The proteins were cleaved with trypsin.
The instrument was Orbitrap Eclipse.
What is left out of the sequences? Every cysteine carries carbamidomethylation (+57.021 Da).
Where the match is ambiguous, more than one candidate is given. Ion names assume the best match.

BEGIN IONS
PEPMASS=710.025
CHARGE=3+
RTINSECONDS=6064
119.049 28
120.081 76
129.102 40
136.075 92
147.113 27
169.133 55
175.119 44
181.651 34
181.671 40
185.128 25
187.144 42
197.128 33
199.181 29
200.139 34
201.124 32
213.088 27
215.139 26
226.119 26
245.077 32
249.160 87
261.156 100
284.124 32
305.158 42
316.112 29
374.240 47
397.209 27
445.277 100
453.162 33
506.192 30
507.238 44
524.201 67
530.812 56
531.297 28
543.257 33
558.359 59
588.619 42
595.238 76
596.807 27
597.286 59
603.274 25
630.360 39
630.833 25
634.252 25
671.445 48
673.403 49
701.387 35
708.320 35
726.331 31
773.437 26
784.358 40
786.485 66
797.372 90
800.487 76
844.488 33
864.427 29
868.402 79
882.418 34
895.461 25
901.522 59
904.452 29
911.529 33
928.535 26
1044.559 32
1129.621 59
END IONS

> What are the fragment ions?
{"147.11": "y1 +K", "261.16": "y3 +GG", "374.24": "y4 +L", "445.28": "y5 +A", "558.36": "y6 +L", "671.45": "y7 +L", "800.49": "y8 +E", "1129.62": "y11 +SNQ", "630.83": "y12^2 +M", "726.33": "b7", "797.37": "b8 +A", "868.40": "b9 +A", "129.10": "y1-H2O", "453.16": "b4-H2O", "524.20": "b5-H2O", "595.24": "b6-H2O", "708.32": "b7-H2O", "316.11": "int(DEA)", "597.29": "int(PDEAAL)"}

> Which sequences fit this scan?
EPDEAALAAMSNQELLALGGK - 0.99

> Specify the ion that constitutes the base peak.
At m/z 445.277 the ion is y5, which denotes the last 5 residues (ALGGK), charge 1+.

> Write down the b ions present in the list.
b7, b8 and b9.

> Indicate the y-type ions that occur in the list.
y1, y3, y4, y5, y6, y7, y8, y11 and y12.